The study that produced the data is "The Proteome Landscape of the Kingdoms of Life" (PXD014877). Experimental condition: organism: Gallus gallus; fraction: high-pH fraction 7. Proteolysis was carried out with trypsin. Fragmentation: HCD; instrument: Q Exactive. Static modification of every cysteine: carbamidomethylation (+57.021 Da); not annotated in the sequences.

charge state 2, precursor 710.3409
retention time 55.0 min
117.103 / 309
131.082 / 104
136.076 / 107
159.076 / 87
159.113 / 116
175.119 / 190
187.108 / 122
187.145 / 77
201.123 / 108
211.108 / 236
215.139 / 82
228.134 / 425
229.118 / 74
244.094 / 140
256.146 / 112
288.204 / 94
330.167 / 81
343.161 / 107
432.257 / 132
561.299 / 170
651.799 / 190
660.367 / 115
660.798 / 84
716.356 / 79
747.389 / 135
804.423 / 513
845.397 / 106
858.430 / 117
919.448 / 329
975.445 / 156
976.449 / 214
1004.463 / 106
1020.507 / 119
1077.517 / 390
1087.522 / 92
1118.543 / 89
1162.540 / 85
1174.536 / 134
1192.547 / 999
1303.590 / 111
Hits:
- VQDGTDGSVESAVR (99%)
Modified residues: none; Elemental formula: C56H94N18O25; Intensity explained: 71%; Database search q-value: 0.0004; Taxon: Gallus gallus; Observed mass: 1418.667 Da; Residues the ladder does not order: G7-S8, S11-V13
Marked peaks:
131.082  internal-GT-CO
159.076  internal-GT
159.113  internal-SV-CO
175.119  y1
187.108  internal-SV
201.123  internal-VE-CO
211.108  b2-NH3
228.134  b2
229.118  internal-VE
244.094  internal-QD
343.161  b3
432.257  y4
561.299  y5
651.799  y13-H2O^2+
660.367  y6
660.798  y13^2+
804.423  y8
919.448  y9
1020.507  y10
1077.517  y11
1174.536  y12-H2O
1192.547  y12
1303.590  y13-NH3